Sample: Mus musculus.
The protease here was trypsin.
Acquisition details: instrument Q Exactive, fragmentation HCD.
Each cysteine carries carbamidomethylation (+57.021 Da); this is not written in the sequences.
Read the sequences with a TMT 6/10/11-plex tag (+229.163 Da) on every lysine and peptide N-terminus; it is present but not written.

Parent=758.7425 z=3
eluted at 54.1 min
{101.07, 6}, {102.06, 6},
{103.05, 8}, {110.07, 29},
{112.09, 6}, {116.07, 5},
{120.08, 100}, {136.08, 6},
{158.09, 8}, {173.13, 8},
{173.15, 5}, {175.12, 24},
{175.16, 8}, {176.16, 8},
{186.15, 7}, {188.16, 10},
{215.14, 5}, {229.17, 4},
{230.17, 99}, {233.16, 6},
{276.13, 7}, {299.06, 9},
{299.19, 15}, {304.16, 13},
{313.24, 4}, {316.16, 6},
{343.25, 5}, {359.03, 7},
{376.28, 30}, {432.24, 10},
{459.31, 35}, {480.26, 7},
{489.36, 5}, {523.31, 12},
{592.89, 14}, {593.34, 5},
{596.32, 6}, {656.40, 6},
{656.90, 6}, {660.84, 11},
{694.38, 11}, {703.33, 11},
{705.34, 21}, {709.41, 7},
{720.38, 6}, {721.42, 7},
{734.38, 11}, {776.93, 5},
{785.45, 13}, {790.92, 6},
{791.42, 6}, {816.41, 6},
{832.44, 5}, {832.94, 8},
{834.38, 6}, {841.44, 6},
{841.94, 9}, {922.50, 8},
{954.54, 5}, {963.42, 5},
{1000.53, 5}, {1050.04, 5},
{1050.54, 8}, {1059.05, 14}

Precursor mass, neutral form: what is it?
With 1.00728 as the proton mass, (m/z − 1.00728) × 3 = 2273.206 Da.

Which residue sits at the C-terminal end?
Arginine, i.e. R.

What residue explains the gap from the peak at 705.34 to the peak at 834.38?
The match is glutamate (E): gap 129.04, residue mass 129.04.

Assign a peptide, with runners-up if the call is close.
W[Oxidation]GTDEEKFITIFGTR
Certainty: very likely

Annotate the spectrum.
imm. F at 120.08; whole tag at 230.17; y1 at 175.12; b4 at 705.34; y11^2 at 785.45; b8^2 at 734.38; y6 at 694.38; b7^2 at 660.84; b1 at 432.24; b10^2+i at 841.94; y1-NH3 at 158.09; b10-H2O^2+i at 832.94; y4 at 480.26; b9^2+i at 791.42; b5 at 834.38; imm. R-NH3 at 112.09; y9^2+i at 656.90; b9^2 at 790.92; y9^2 at 656.40; b10^2 at 841.44; y3-NH3 at 316.16; imm. E at 102.06; y5 at 593.34; y11-NH3^2 at 776.93; b10-H2O^2 at 832.44; b6 at 963.42; y8 at 954.54

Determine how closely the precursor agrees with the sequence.
The expected m/z is 758.7439, making the error -1.8 ppm.

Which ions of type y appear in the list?
y1, y4, y5, y6, y8, y9 and y11.